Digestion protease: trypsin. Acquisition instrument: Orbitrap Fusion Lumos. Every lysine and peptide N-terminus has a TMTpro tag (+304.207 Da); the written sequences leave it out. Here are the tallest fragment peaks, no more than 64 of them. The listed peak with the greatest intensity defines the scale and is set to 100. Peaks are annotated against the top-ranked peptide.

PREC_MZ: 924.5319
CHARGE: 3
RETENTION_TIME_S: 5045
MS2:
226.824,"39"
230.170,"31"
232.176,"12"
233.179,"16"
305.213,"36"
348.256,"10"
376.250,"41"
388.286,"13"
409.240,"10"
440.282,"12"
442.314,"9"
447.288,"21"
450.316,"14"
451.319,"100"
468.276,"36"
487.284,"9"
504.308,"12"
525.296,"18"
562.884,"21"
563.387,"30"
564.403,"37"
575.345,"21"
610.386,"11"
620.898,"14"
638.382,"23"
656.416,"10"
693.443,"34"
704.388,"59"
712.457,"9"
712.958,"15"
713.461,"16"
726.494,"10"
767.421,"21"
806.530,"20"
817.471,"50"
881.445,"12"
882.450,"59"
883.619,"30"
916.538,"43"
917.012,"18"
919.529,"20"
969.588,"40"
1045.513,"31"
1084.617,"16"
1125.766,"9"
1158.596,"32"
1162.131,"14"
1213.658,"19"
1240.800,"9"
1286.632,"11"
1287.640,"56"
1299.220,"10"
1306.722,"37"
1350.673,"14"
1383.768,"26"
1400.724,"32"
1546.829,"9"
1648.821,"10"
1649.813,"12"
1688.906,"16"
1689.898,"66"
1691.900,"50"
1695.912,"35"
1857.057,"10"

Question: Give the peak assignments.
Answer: [(305.213, "cleaved tag"), (348.256, "a1"), (376.250, "b1"), (442.314, "y2++"), (447.288, "b2"), (451.319, "y1"), (504.308, "b3"), (562.884, "y4++"), (563.387, "y4++ iso1"), (575.345, "b4"), (704.388, "b5"), (712.457, "y7++"), (712.958, "y7++ iso1"), (713.461, "y7++ iso2"), (817.471, "b6"), (883.619, "y2"), (916.538, "b7")]

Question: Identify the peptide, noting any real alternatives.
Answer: AAGAELVGMEDLADQIKK 0.99

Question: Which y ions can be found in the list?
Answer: y1, y2, y4 and y7.